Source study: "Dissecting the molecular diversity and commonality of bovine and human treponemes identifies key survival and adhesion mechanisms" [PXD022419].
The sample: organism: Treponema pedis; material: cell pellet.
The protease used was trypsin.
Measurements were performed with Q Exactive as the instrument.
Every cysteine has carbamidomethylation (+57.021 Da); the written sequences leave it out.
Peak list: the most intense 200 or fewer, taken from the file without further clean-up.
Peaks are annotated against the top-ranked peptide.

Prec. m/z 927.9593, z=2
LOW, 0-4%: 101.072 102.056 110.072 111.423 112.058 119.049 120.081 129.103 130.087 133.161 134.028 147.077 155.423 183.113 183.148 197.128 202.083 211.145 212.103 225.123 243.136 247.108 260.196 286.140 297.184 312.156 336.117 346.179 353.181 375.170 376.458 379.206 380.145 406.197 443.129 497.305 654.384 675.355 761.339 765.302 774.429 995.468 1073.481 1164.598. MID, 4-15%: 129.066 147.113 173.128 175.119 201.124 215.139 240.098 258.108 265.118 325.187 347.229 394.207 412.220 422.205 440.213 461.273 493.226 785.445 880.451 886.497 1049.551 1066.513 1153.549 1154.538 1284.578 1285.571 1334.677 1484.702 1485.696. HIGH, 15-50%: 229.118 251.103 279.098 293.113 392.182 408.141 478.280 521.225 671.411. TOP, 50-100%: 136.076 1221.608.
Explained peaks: 147.113: y1+ | 260.196: y2+ | 347.229: y3+ | 461.273: y4+ | 671.411: y6+ | 785.445: y7+ | 886.497: y8+ | 1049.551: y9+ | 1164.598: y10+ | 1221.608: y11+ | 1334.677: y12+ | 229.118: b2+ | 392.182: b3+ | 521.225: b4+ | 129.103: y1-H2O+ | 130.087: y1-NH3+ | 654.384: y6-NH3+ | 201.124: a2+ | 493.226: a4+ | 183.148: internal PL-CO | 202.083: internal NS | 211.145: internal PL | 212.103: internal NP | 215.139: internal EI-CO | 225.123: internal EI-H2O | 243.136: internal EI | 247.108: internal YT-H2O | 251.103: internal DY-CO | 265.118: internal YT | 279.098: internal DY | 286.140: internal IGD | 293.113: internal YE | 325.187: internal NPL | 336.117: internal GDY | 380.145: internal DYT | 406.197: internal YEI | 408.141: internal DYE | 412.220: internal PLNS | 102.056: Imm-E | 136.076: Imm-Y
Match: IDYEIGDYTNPLNSIK
Match confidence: 99%
Chemical formula: C83H127N19O29 | Protein match: Uncharacterized protein (TPE_0668, S6A840) | Protein positions: 291-306 | Measured neutral mass: 1853.904 Da | Order taken from the database: I1-D2, P11-L12
Probably co-isolated: EQISLMSADSSLDVGFR (2+, m/z 927.95): 175.119: y1+ | 258.108: b2+ | 478.280: y4+ | 880.451: y8+ | 1066.513: y10+ | 1153.549: y11+ | 1484.702: y14+